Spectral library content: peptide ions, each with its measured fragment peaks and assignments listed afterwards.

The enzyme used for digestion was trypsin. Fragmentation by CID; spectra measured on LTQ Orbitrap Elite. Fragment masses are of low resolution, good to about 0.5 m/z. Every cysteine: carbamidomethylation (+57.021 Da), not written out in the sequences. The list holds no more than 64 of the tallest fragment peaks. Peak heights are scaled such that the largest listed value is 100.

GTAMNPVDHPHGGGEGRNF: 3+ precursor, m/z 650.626
212.03	4	b3-H2O
235.02	2	?
281.04	2	?
285.08	4	?
364.10	2	?
398.24	2	?
416.17	3	?
430.17	2	?
440.17	5	?
457.15	3	?
458.14	3	?
470.92	2	?
475.25	3	?
484.42	2	?
492.93	5	?
494.33	2	?
505.86	2	?
514.42	5	y10++
519.28	4	?
530.71	4	?
558.03	2	?
565.55	2	?
570.48	2	?
574.14	11	?
575.27	3	?
579.52	3	?
582.85	15	y11++
584.03	5	?
586.39	2	?
593.09	2	?
596.77	2	?
597.98	11	y17+++
598.87	6	?
603.02	2	?
614.32	2	?
619.67	2	?
624.29	2	?
630.81	2	?
632.17	9	?
633.22	8	?
634.13	2	?
635.04	2	?
635.84	2	?
638.98	15	?
640.01	6	?
640.92	5	?
642.12	3	?
689.68	2	?
729.54	6	?
738.51	100	y14++
739.41	26	?
740.41	2	?
786.48	8	?
787.36	3	?
793.33	3	y8
794.54	2	?
795.55	42	y15++
796.40	13	?
861.05	16	y16++
862.01	5	?
896.62	11	y17++
897.62	4	?
930.55	3	y9
1027.44	3	y10
Confidence: 99%